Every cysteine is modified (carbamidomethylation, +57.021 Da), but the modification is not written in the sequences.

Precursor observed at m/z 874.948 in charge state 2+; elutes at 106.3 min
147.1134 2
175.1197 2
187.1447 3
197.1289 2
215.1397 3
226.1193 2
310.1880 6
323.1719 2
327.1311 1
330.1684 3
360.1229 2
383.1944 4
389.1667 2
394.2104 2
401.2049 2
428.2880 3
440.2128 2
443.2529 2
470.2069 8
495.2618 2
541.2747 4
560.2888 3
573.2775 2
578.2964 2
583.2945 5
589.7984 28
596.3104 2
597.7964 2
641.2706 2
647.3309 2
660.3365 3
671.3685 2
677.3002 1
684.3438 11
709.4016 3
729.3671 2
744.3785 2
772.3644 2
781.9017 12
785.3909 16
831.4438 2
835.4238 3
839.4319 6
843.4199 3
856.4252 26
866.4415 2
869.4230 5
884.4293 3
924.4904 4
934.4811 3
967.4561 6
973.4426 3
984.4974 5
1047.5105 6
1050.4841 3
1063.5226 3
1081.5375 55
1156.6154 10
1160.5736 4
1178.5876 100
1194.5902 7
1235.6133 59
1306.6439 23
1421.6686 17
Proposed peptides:
* LTLDAGPPQATTLCYK (very strong, 99%)
Modifications: only the fixed ones; Molecular formula: C77H125N19O25S; Intensity explained: 77%; Bond coverage: 13 of 15; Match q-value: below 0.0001; From protein: SRS13 (BN1205_053085, A0A0F7USE9); Taxon: Toxoplasma gondii; Order not shown by the fragments: L1-T2, C14-Y15
Marked peaks: y1 at 147.11 | a2 at 187.14 | b2-H2O at 197.13 | b2 at 215.14 | int(PQ) at 226.12 | int(PPQ) at 323.17 | int(TLD) at 330.17 | int(PPQA) at 394.21 | int(TLDA) at 401.20 | b4 at 443.25 | y3 at 470.21 | int(PPQAT) at 495.26 | y9^2+ at 541.27 | y4 at 583.29 | y10^2+ at 589.80 | int(PPQATT) at 596.31 | y5 at 684.34 | y6 at 785.39 | y7 at 856.43 | p-NH3^2+ at 866.44 | y8-NH3 at 967.46 | y8 at 984.50 | y9-H2O at 1063.52 | y9 at 1081.54 | y10-H2O at 1160.57 | y10 at 1178.59 | y11 at 1235.61 | y12 at 1306.64 | y13 at 1421.67

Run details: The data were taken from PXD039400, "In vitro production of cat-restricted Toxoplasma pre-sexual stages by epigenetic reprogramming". Species listed for the study: Homo sapiens and Toxoplasma gondii RH. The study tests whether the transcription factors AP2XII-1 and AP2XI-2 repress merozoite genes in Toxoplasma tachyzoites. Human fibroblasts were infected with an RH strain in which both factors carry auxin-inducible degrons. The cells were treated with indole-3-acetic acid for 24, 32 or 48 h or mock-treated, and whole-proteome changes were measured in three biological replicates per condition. Conditions of this sample: strain: RH AP2XII-1 mAID / AP2XI-2 mAID; material: infected human foreskin fibroblast cells; genotype: AP2XII-1 and AP2XI-2 conditional double knockdown (auxin-inducible degron); treatment: indole-3-acetic acid (AP2 depletion); time: 48 h; medium: DMEM with 10% fetal bovine serum. Enzyme: trypsin. The mass spectrometer used for acquisition was Q Exactive HF.